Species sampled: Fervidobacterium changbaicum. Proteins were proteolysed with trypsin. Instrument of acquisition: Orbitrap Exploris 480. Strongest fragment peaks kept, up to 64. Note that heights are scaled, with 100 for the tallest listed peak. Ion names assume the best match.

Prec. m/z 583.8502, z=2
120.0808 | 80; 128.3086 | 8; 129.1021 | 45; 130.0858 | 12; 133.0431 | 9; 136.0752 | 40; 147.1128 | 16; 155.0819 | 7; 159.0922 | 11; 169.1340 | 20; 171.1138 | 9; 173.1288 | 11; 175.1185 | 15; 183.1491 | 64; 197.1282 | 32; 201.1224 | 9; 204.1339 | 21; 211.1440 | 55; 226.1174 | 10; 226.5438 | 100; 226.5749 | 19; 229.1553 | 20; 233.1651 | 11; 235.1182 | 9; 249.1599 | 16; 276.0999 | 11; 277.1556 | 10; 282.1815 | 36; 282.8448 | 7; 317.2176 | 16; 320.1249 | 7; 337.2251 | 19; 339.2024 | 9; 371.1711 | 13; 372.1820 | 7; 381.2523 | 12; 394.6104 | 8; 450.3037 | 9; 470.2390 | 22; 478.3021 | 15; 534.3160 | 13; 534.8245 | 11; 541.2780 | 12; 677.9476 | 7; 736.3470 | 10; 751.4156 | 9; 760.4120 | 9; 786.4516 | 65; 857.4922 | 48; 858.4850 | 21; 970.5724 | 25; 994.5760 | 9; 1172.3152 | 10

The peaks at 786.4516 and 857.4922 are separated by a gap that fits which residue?
The residue matching the gap of 71.0406 is alanine (A), residue mass 71.0371.

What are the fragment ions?
147.1128 → y1
204.1339 → y2
317.2176 → y3
786.4516 → y7
857.4922 → y8
970.5724 → y9
534.3160 → y10(2+)
197.1282 → b2
381.2523 → b4
478.3021 → b5
751.4156 → b7
129.1021 → y1-H2O
130.0858 → y1-NH3
169.1340 → a2
282.1815 → int. PLA
371.1711 → int. PSW
470.2390 → int. PSWV
159.0922 → imm. W

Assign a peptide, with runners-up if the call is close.
VPLAPSWVIGK (99%)

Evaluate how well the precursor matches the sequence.
That is an error of -0.1 ppm, since the calculated m/z is 583.8502.